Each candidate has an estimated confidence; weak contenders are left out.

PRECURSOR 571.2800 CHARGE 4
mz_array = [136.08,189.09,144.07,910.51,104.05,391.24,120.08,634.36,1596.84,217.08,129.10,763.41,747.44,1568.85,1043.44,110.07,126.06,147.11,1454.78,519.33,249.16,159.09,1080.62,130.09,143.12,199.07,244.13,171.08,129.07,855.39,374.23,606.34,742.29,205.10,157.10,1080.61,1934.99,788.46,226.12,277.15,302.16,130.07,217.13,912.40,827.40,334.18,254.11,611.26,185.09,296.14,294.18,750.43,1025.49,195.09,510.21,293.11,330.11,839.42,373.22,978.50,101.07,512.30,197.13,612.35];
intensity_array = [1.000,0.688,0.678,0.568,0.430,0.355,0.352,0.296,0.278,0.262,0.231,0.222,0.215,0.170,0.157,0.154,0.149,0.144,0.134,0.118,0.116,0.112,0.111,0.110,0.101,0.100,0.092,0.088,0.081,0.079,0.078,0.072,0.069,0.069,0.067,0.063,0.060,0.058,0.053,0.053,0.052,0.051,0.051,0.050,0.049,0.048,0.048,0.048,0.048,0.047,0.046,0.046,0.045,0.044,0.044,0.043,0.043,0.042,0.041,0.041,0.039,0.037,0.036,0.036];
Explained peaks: y(1) +K at 147.11, y(2) +F at 294.18, y(3) +P at 391.24, y(4) +K at 519.33, y(5) +D at 634.36, y(6) +I at 747.44, y(6)²⁺ at 374.23, y(7) +Y at 910.51, y(8)²⁺ +L at 512.30, y(9) +G at 1080.61, y(10)²⁺ +M at 606.34, y(16) at 1934.99, b(2) +DT at 217.08, y(1)-H2O at 129.10, y(1)-NH3 at 130.09, y(2)-NH3 at 277.15, b(2)-H2O at 199.07, b(3)-H2O at 330.11, a(2) at 189.09, int GH at 195.09, int DK at 244.13, int TGH at 296.14, int IMG at 302.16, int GLY at 334.18, int GHWE at 510.21, Imm-M at 104.05, Imm-H at 110.07, Imm-F at 120.08, Imm-Y at 136.08, Imm-W at 159.09
Assignment: DTMTGHWEIMGLYIDKPFK
Reliability: 0.99
Other candidates: none close
Molecular formula: C105H156N24O29S2
Error: -0.1 ppm
Cleavages seen: 12 of 18
Measured neutral mass: 2281.091 Da

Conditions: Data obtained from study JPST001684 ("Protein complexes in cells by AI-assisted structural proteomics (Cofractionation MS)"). The sample material stems from Bacillus subtilis subsp. subtilis str. 168. Sample conditions: strain: 168. Enzyme used for proteolysis: trypsin. Which instrument? Q Exactive.